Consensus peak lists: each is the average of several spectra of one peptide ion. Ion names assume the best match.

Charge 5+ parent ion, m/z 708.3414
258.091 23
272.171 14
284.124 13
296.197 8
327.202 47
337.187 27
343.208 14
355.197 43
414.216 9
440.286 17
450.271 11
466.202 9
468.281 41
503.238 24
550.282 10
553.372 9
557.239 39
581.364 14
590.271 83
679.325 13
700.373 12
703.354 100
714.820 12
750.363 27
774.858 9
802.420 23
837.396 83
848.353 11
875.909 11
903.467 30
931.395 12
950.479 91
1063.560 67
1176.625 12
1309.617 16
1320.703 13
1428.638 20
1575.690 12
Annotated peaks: y2 +PR = 272.171 | y3 +A = 343.208 | y4 +C[Carbamidomethyl] = 503.238 | y5 +S = 590.271 | y6 +I = 703.354 | y7 +V = 802.420 | y8 +T = 903.467 | y11 +DYQ = 1309.617 | y15^2+ = 875.909 | b3 +VNL = 327.202 | b4 +I = 440.286 | b13 = 1428.638 | b13^2+ = 714.820 | b14 +F = 1575.690 | internal-PC[Carbamidomethyl] = 258.091 | internal-PC[Carbamidomethyl]AID = 557.239
What it could be: {"VNLIGEHTDYNDGFVLPC[Carbamidomethyl]AIDYQTVISC[Carbamidomethyl]APR": 0.90}
Monoisotopic mass: 3536.6704 Da
Bonds covered: 13 of 30
Protein: Galactokinase (galK, P0A6T3)
Location: 29-59

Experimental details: Organism(s): Escherichia coli. Precursor fragmentation: HCD.